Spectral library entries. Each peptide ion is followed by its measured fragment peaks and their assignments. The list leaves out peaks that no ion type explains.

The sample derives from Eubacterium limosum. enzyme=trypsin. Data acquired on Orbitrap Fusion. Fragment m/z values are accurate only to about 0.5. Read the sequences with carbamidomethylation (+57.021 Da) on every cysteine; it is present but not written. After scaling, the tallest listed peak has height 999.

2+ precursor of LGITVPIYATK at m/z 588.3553
284.16 63 b(3) / 367.24 47 b(4)-H2O / 385.24 64 b(4) / 456.38 65 a(5)
466.33 333 b(5)-H2O / 467.33 57 b(5)-H2O M+1 / 482.30 25 y(4) / 484.32 331 b(5)
485.30 67 b(5) M+1 / 503.48 328 y(9)^2+ / 579.61 303 parent-H2O^2+ / 692.45 999 y(6)
693.44 296 y(6) M+1 / 694.47 21 b(7) / 791.52 175 y(7) / 792.49 59 y(7) M+1
892.54 363 y(8) / 893.53 151 y(8) M+1 / 1005.63 36 y(9) / 1006.62 19 y(9) M+1
1062.71 34 y(10) / 1063.69 15 y(10) M+1
Match confidence: firm

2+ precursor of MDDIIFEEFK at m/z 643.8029
247.13 79 b(2) / 294.20 71 y(2) / 344.18 91 b(3)-H2O / 362.13 279 b(3)
405.27 59 y(3)-H2O / 423.28 80 y(3) / 447.15 319 a(4) / 457.13 123 b(4)-H2O
475.20 336 b(4) / 476.19 48 b(4) M+1 / 534.23 112 y(4)-H2O / 552.28 250 y(4)
553.34 66 y(4) M+1 / 560.30 122 a(5) / 578.28 85 y(9)^2+ / 588.31 361 b(5)
589.33 87 b(5) M+1 / 634.64 243 parent-H2O^2+ / 699.40 895 y(5) / 700.37 274 y(5) M+1
735.41 96 b(6) / 736.39 29 b(6) M+1 / 812.45 999 y(6) / 813.44 384 y(6) M+1
864.47 75 b(7) / 865.56 32 b(7) M+1 / 925.50 139 y(7) / 926.60 61 y(7) M+1
993.50 71 b(8) / 1040.57 304 y(8) / 1041.52 162 y(8) M+1 / 1140.57 75 b(9)
1141.57 50 b(9) M+1 / 1155.58 134 y(9) / 1156.65 82 y(9) M+1
Match confidence: firm

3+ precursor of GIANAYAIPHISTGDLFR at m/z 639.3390
242.13 29 b(3) / 356.17 41 b(4) / 410.25 162 b(5)-NH3 / 427.25 149 b(5)
561.50 101 b(11)^2+ / 572.00 702 y(10)^2+ / 582.80 342 y(16)^3+ / 628.56 614 y(11)^2+
633.59 117 parent-H2O^3+ / 661.34 85 b(7) / 662.40 24 b(7) M+1 / 664.07 624 y(12)^2+
708.42 23 y(6) / 745.60 999 y(13)^2+ / 774.49 113 b(8) / 775.60 32 b(8) M+1
781.05 277 y(14)^2+ / 795.39 22 y(7) / 838.17 364 y(15)^2+ / 873.73 740 y(16)^2+
908.54 21 y(8) / 1142.67 38 y(10)
Match confidence: firm

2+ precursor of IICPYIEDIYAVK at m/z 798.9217
387.27 143 b(3) / 388.34 18 b(3) M+1 / 686.10 999 y(11)^2+ / 760.40 51 b(6)
761.54 21 b(6) M+1 / 790.15 82 parent-H2O^2+ / 837.42 58 y(7) / 838.49 23 y(7) M+1
950.61 28 y(8) / 951.60 19 y(8) M+1 / 1099.62 46 b(9)-H2O / 1210.74 422 y(10)
1211.72 319 y(10) M+1 / 1370.76 104 y(11) / 1371.77 64 y(11) M+1 / 1450.89 22 b(12)
1451.82 22 b(12) M+1
Match confidence: firm